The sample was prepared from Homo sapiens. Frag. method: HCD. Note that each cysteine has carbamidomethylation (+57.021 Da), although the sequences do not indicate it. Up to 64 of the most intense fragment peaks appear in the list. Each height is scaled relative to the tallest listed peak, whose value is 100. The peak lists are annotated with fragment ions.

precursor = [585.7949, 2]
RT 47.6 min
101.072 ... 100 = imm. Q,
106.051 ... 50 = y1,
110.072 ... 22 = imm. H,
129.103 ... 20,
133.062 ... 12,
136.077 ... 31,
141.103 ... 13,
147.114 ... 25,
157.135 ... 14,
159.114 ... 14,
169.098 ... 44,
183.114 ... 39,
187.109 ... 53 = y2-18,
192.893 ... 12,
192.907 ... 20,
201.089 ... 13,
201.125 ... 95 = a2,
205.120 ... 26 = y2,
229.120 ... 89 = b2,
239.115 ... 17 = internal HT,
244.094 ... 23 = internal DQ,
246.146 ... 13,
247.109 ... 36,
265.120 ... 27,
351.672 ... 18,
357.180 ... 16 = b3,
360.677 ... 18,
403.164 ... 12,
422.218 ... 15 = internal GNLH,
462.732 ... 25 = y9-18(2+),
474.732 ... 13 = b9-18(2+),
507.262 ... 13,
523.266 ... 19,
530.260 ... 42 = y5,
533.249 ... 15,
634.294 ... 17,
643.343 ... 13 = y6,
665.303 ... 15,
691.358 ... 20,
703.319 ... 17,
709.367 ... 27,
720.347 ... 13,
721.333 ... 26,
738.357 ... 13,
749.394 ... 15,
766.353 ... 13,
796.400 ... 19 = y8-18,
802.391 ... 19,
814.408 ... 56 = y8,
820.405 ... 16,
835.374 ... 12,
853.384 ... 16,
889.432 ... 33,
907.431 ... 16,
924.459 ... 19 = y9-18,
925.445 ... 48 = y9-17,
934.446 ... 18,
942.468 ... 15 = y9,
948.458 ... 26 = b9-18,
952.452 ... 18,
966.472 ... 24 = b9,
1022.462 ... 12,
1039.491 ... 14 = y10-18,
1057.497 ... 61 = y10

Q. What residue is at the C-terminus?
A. Serine, i.e. S.

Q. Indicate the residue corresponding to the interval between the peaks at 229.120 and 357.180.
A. Peak-to-peak difference 128.060; matches glutamine (Q), residue mass 128.059.

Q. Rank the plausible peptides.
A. LDQGNLHTSVS (0.99)

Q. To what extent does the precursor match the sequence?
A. We calculate m/z 585.7911, so the error is +6.5 ppm.

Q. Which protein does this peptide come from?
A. Cornulin (CRNN, Q9UBG3), residues 455 to 465.

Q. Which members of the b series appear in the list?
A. b2, b3 and b9.

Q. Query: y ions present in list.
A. y1, y2, y5, y6, y8, y9 and y10.